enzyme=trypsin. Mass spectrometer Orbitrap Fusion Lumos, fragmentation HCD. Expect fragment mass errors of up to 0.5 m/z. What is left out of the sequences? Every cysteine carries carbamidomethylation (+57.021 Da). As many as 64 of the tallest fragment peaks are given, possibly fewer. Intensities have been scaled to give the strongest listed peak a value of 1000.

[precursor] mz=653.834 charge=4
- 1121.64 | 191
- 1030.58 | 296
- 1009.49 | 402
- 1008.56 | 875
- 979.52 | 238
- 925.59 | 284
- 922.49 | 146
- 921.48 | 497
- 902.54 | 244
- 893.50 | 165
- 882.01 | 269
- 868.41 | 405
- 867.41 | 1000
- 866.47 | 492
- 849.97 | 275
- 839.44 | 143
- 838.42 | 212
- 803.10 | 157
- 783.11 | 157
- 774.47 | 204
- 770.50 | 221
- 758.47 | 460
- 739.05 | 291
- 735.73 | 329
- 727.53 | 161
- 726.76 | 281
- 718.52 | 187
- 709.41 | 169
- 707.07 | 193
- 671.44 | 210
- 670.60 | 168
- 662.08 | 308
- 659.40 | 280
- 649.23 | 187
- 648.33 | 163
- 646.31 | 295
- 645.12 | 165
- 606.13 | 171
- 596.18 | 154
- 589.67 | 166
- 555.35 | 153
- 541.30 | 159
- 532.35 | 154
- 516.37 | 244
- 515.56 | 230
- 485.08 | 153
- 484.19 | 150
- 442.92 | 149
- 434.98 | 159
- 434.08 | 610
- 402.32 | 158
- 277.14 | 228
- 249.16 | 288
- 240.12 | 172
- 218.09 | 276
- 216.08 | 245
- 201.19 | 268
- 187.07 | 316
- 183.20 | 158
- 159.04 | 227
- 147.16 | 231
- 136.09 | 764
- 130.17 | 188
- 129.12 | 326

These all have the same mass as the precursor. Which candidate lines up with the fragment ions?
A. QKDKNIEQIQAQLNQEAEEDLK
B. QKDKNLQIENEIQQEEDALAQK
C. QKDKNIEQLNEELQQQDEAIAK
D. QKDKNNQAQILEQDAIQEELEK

Choose C, QKDKNIEQLNEELQQQDEAIAK. b and y ions that find a matching peak: 7 for A, 12 for B, 16 for C and 3 for D.

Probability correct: 0.99
Marked peaks: 147.16 = y1+, 218.09 = y2+, 402.32 = y4+, 646.31 = y6+, 774.47 = y7+, 902.54 = y8+, 1030.58 = y9+, 758.47 = y13++, 187.07 = b3++, 735.73 = b12++, 240.12 = b2-NH3+, 709.41 = b6-H2O+, 838.42 = b7-H2O+, 662.08 = b11-H2O++, 783.11 = b13-H2O++, 129.12 = y1-H2O+ or b2++